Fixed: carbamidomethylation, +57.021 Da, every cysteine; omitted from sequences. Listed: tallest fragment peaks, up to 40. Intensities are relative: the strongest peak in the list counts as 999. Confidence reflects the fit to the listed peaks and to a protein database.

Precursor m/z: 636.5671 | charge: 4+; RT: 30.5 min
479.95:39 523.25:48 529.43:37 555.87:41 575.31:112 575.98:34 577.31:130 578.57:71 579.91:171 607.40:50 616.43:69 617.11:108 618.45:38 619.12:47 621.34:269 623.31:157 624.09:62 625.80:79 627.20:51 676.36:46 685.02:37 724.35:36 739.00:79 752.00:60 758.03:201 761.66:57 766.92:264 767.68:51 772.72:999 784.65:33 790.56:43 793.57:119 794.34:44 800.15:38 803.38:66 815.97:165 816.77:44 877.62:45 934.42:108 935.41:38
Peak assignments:
772.72  y22³⁺
758.03  b14²⁺
577.31  y5
793.57  b15²⁺
934.42  b18²⁺
676.36  y6
790.56  y7
Candidates: {"VETGVM[Oxidation]KPGDVVTFAPANVTTEVK plus a calcium ion in place of two protons (+37.947 Da), site not determined": 0.35}

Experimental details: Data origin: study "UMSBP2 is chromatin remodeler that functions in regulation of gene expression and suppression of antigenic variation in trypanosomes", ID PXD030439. Species sampled: Trypanosoma brucei. Sample conditions: material: cell lysate; treatment: affinity pull-down with TbUMSBP2 bait; extract: high-salt eluate, SDS-PAGE gel band, tryptic digest. Enzyme used for proteolysis: trypsin. Instrument: LTQ Orbitrap, CID. MS2 resolution: low (0.5 m/z tolerance).